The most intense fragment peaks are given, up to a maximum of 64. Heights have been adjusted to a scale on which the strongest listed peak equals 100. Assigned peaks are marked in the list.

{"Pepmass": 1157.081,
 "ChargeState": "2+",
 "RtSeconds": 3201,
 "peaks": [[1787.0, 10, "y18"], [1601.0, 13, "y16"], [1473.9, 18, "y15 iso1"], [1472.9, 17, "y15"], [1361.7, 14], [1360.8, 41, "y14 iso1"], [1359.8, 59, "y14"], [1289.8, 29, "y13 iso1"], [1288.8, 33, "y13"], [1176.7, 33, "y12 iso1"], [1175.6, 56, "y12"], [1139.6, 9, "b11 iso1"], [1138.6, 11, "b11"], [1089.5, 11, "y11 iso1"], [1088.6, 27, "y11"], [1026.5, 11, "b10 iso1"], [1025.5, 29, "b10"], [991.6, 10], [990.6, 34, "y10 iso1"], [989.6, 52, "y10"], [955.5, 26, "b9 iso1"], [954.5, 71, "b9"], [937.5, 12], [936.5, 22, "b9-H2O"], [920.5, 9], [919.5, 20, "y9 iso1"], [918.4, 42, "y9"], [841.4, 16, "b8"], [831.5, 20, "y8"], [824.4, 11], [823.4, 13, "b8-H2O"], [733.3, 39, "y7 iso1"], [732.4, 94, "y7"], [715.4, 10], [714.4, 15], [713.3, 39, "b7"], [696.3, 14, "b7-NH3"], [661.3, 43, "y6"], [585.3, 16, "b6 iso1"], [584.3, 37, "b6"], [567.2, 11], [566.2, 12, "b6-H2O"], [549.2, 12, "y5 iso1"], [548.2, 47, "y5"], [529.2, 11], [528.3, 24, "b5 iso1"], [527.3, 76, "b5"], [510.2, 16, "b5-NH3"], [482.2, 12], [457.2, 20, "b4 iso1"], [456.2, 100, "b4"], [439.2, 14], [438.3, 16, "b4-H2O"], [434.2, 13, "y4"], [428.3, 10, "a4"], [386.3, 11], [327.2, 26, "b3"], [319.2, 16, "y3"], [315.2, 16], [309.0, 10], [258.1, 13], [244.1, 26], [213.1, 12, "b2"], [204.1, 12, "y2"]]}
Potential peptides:
- (fo)-LANEAGEQIALSVASVALNDDGK (35%)
Observed mass: 2312.147 Da

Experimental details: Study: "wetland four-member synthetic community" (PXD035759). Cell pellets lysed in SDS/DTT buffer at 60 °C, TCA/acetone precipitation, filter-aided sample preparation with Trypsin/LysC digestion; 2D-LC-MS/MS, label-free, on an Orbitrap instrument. Sample details: organism: Ruminiclostridium cellulolyticum + Desulfovibrio vulgaris + Methanospirillum hungatei + Methanosaeta concilii; strain: H10 + Hildenborough + JF-1 + GP6; material: cells (quad-culture cell pellet); medium: modified VM medium with 10 g/L cellulose. Cleavage enzyme: trypsin. Spectra from LTQ Orbitrap Elite, fragmentation method HCD. Fragment tolerance: 0.5 m/z.